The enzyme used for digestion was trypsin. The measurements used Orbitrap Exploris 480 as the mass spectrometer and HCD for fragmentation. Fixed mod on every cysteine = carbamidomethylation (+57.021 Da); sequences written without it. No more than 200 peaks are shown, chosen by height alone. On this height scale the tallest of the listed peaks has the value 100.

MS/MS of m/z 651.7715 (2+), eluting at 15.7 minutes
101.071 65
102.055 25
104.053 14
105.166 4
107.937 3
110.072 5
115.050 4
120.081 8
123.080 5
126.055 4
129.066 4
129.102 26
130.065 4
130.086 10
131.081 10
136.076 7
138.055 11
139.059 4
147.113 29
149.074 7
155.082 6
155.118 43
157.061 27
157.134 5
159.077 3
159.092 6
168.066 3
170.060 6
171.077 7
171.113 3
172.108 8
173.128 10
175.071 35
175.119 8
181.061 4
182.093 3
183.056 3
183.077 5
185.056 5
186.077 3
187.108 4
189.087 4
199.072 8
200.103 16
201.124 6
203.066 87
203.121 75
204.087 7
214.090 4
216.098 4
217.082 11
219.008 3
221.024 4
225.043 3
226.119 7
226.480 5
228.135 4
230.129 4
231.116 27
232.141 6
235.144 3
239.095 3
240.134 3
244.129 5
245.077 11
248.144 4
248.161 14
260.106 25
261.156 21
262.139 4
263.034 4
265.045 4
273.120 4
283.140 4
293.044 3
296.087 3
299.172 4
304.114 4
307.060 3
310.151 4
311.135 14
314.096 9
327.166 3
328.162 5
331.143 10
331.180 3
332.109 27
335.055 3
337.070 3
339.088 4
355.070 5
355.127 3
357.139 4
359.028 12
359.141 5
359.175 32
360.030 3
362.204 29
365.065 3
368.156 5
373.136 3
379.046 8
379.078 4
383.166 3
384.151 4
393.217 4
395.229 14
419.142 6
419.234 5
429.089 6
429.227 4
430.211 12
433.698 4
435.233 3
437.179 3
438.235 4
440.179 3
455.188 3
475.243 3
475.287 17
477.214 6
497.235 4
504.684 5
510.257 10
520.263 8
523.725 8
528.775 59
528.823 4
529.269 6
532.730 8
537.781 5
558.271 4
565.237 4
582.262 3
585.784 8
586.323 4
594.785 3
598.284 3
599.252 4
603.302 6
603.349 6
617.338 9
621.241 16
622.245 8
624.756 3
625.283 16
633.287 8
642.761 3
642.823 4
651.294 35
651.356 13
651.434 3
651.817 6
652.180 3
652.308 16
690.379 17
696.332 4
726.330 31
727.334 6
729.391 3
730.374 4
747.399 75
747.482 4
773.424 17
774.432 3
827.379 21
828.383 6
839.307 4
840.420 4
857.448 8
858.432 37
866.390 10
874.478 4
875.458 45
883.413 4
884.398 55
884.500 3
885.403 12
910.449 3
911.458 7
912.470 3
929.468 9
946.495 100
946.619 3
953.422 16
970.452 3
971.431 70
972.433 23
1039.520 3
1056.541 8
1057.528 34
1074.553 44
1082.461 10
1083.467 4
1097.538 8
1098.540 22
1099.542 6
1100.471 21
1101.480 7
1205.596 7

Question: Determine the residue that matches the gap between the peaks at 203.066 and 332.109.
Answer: The difference is 129.043, which corresponds to glutamate (E), residue mass 129.043.

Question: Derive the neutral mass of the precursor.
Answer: With 1.00728 as the proton mass, (m/z − 1.00728) × 2 = 1301.528 Da.

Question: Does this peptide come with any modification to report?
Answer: Yes. To report: deamidation on N9.

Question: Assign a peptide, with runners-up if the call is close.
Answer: SDESGTTDN(+0.98)FTK (firm, 99%)

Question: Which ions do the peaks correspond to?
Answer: 102.06 [Imm-E], 120.08 [Imm-F], 129.10 [y1-H2O], 130.09 [y1-NH3], 147.11 [y1], 175.07 [a2], 185.06 [b2-H2O], 203.07 [b2], 248.16 [y2], 304.11 [a3], 314.10 [b3-H2O], 332.11 [b3], 395.23 [y3], 419.14 [b4], 433.70 [y8-H2O 2+], 477.21 [y9-H2O 2+], 510.26 [y4], 599.25 [y11-H2O 2+], 625.28 [y5], 642.76 [parent-H2O 2+], 726.33 [y6], 727.33 [y6 isotope], 827.38 [y7], 828.38 [y7 isotope], 866.39 [y8-H2O], 884.40 [y8], 885.40 [y8 isotope], 953.42 [y9-H2O], 971.43 [y9], 972.43 [y9 isotope], 1082.46 [y10-H2O], 1083.47 [y10-H2O isotope], 1100.47 [y10], 1101.48 [y10 isotope]

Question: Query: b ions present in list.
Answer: b2, b3 and b4.